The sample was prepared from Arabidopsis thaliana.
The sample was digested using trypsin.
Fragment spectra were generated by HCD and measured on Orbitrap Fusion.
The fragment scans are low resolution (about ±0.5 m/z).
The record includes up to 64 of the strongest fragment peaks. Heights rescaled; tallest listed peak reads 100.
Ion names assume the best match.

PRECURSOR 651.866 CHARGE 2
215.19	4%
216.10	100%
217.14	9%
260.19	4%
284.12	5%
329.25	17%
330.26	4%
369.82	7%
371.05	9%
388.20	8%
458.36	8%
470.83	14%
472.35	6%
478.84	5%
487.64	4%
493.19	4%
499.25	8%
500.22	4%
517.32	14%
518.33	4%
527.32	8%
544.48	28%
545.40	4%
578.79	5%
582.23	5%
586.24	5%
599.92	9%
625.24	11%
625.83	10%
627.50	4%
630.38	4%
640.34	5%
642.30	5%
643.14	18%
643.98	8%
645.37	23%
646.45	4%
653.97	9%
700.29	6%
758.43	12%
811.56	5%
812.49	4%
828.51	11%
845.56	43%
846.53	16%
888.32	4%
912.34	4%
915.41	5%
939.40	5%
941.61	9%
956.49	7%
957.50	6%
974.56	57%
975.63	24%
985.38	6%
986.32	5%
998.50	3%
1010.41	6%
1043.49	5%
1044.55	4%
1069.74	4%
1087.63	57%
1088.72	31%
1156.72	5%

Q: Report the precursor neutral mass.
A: First m/z − 1.00728, then × 2: 1301.717 Da.

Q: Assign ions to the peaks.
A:
b_2	216.10
y_9	1087.63
y_8	974.56
y_7	845.56
y_9 iso1	1088.72
y_9²⁺	544.48
y_8 iso1	975.63
y_5	645.37
parent-H2O²⁺	643.14
b_3	329.25
y_7 iso1	846.53
y_4	517.32
y_6	758.43
y_7-NH3	828.51
b_4 or b_8²⁺	458.36
y_4-H2O	499.25
y_3	388.20
b_5-H2O	527.32
y_8-H2O	956.49
b_9	1043.49
b_8	915.41
b_10	1156.72
b_6-H2O	640.34
y_2	260.19
b_9 iso1	1044.55
y_4 iso1	518.33
y_5 iso1	646.45
a_6	630.38

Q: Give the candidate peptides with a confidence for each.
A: SQIESIKEQLK (very high, 99%)

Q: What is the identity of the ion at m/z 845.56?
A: Ion y_7 is the peak at m/z 845.56: the last 7 residues (SIKEQLK), charge 1+.

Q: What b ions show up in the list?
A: b2, b3, b8, b9 and b10.

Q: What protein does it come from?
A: Nascent polypeptide-associated complex subunit alpha-like protein 5 (At1g33040, Q8LGC6), residues 11 to 21 (not unique: other genes encoding it, 3).